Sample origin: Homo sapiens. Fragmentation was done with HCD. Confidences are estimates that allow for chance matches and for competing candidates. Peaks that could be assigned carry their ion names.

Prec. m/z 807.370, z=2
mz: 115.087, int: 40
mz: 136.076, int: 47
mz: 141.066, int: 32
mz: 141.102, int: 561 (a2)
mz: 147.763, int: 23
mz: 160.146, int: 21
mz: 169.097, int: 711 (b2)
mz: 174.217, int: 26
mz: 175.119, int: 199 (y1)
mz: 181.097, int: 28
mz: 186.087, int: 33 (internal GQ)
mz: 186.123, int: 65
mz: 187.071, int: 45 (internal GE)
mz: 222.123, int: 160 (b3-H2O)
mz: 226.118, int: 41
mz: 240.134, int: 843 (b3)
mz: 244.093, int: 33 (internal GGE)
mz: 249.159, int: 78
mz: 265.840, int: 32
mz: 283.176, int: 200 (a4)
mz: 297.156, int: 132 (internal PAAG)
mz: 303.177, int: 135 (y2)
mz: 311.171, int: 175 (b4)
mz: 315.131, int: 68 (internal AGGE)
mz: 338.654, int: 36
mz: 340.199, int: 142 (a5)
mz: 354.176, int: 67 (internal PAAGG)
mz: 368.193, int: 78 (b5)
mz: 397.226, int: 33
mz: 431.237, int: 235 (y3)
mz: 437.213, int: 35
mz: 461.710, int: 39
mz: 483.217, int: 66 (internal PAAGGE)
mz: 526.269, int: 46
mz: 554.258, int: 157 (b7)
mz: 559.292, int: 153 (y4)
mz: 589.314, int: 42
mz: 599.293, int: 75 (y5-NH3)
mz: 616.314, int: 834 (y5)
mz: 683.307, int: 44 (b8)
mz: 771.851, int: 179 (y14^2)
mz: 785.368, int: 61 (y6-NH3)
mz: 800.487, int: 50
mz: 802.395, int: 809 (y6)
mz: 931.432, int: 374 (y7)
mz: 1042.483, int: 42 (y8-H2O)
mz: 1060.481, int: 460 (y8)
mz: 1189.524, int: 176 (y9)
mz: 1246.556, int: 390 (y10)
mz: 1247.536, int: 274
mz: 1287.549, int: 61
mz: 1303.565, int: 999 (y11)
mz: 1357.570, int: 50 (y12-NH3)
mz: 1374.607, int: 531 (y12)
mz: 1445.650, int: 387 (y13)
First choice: APAAGGEEEWGQQQR - secure
Molecular formula: C67H100N22O25
Calculated mass: 1612.7230 Da
Intensity explained: 90%
Bonds covered: 14 of 14
Source protein: Protein HEXIM1 (HEXIM1, O94992)
Residues: 132-146
Taxon: Homo sapiens
Residues whose order the peaks leave open: none